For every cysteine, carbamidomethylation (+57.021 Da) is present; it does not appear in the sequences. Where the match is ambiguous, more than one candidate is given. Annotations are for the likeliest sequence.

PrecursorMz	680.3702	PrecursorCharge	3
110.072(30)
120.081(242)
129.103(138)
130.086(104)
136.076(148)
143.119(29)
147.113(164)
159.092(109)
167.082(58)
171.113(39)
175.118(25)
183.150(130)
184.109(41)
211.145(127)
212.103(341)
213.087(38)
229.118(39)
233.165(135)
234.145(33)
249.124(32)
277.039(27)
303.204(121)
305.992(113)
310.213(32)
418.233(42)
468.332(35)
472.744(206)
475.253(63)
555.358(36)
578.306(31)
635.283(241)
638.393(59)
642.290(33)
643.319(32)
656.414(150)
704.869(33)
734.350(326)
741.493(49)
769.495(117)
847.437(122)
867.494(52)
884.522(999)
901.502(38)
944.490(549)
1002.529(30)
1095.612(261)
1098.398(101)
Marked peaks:
| m/z | ion |
|---|---|
| 147.113 | y1+ +K |
| 303.204 | y3+ +GV |
| 418.233 | y4+ +N(deam) |
| 475.253 | y5+ +G |
| 635.283 | y6+ +C |
| 734.350 | y7+ +V |
| 847.437 | y8+ +L |
| 944.490 | y9+ +P |
| 472.744 | y9++ |
| 578.306 | y11++ +PN |
| 468.332 | b4+ |
| 555.358 | b5+ +S |
| 656.414 | b6+ +T |
| 769.495 | b7+ +L |
| 884.522 | b8+ +D |
| 1095.612 | b10+ +PN |
| 129.103 | y1-H2O+ |
| 130.086 | y1-NH3+ |
| 120.081 | b2-NH3++ |
| 638.393 | b6-H2O+ |
| 867.494 | b8-NH3+ |
| 183.150 | internal-PL-CO |
| 184.109 | internal-PN-CO |
| 211.145 | internal-PL |
| 212.103 | internal-PN |
| 213.087 | internal-DP |
| 229.118 | internal-LD |
| 310.213 | internal-PLV |
| 642.290 | internal-PLVCGN(deam) |
Match: RVVISTLDPNPLVCGN(deam)GVK
Probability: 0.99
Mods: deamidation on N16
Molecular formula: C88H151N25O28S
Precursor neutral mass: 2038.089 Da
Residues whose order the peaks leave open: R1-I4, P9-N10, G17-V18

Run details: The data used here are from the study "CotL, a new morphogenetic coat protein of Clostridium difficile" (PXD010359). Source organism: Clostridioides difficile 630. Recorded for this sample: strain: 630; material: spores; extract: total spore proteins, urea 8 M. For digestion, trypsin was used. Spectra were acquired by HCD fragmentation; the instrument was Q Exactive HF.